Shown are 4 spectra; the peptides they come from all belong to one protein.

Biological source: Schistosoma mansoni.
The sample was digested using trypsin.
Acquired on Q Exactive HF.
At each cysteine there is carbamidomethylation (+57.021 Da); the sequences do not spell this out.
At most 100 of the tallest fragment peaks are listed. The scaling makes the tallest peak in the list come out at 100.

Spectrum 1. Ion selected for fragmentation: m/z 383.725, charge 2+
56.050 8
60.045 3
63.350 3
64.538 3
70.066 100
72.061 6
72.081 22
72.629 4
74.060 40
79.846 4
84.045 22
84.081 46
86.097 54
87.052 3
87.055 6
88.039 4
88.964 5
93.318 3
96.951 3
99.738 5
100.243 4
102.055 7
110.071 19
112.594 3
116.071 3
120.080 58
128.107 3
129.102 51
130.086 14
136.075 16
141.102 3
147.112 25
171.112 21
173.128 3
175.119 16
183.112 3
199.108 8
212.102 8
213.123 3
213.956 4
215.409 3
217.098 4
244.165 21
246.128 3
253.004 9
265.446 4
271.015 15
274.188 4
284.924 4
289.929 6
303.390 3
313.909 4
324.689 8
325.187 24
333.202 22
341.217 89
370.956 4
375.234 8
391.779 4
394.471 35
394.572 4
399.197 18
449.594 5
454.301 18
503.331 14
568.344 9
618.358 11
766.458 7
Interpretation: TPNLPPK
Match confidence: 0.99
Alternative assignments: none close
Fragment annotation: imm(P) 70.07, a1 74.06, imm(K-NH3) 84.08, imm(L/I) 86.10, imm(N) 87.06, y1-H2O 129.10, y1-NH3 130.09, y1 147.11, a2 171.11, b2 199.11, int. PN 212.10, y2 244.17, y6-NH3^2 324.69, int. PNL 325.19, y6^2 333.20, y3 341.22, y4 454.30, y5 568.34

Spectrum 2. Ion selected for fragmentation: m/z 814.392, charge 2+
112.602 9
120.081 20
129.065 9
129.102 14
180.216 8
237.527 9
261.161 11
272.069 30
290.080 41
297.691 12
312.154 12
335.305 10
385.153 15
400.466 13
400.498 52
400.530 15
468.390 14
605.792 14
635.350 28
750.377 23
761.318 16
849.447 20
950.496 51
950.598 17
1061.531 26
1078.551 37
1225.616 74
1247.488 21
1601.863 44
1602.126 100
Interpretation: ECLFQTVDLFEAR
Match confidence: 0.99
Alternative assignments: none close
Fragment annotation: imm(F) 120.08, int. LF 261.16, b2-H2O 272.07, b2 290.08, b3-H2O 385.15, y5 635.35, y6 750.38, y7 849.45, y8 950.50, y9-NH3 1061.53, y9 1078.55, y10 1225.62

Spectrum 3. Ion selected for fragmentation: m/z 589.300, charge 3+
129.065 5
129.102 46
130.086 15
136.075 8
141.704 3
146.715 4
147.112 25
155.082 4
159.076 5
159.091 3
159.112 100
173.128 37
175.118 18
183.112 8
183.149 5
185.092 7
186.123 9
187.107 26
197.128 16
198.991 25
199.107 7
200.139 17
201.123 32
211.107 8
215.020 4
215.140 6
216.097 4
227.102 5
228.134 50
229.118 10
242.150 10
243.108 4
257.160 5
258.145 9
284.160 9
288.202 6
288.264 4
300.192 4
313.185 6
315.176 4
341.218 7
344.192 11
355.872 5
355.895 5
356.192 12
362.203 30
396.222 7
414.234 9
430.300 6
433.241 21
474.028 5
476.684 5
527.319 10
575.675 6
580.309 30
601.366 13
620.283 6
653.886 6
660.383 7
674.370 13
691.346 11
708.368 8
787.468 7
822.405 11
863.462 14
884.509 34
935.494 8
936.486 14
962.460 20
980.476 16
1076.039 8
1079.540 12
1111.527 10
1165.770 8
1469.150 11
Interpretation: SVINLQMGTNQFASQK
Match confidence: 0.99
Alternative assignments: none close
Fragment annotation: y1-H2O 129.10, y1-NH3 130.09, y1 147.11, a2 159.11, b2 187.11, y2-H2O 257.16, y2-NH3 258.15, b3 300.19, int. INL 341.22, y3-H2O 344.19, int. NLQ 356.19, y3 362.20, b4-H2O 396.22, b4 414.23, y4 433.24, b5 527.32, y5 580.31, y11^2 620.28, y6-NH3 691.35, y6 708.37, y7 822.41, y9-H2O 962.46, y9 980.48, y10 1111.53

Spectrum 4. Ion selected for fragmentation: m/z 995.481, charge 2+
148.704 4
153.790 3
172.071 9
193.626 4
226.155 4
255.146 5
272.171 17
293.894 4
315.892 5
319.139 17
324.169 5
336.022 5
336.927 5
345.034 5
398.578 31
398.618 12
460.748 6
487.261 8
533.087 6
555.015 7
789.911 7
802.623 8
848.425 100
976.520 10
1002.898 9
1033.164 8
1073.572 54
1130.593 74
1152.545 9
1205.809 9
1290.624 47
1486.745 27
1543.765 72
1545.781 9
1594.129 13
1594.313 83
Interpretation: NGFQGPVCGPKPTYSQPR
Match confidence: 0.99
Alternative assignments: none close
Fragment annotation: b2 172.07, int. PK 226.16, y2-NH3 255.15, y2 272.17, b3 319.14, y4 487.26, y7 848.43, y8 976.52, y9 1073.57, y10 1130.59, y11 1290.62, y13 1486.75, y14 1543.77

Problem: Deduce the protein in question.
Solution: Calponin (A0A3Q0KL35).

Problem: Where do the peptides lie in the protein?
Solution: TPNLPPK (70-76), ECLFQTVDLFEAR (114-126), NGFQGPVCGPKPTYSQPR (145-162), SVINLQMGTNQFASQK (252-267).

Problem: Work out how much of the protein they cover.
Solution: Coverage: 54 of 361 residues, 15%.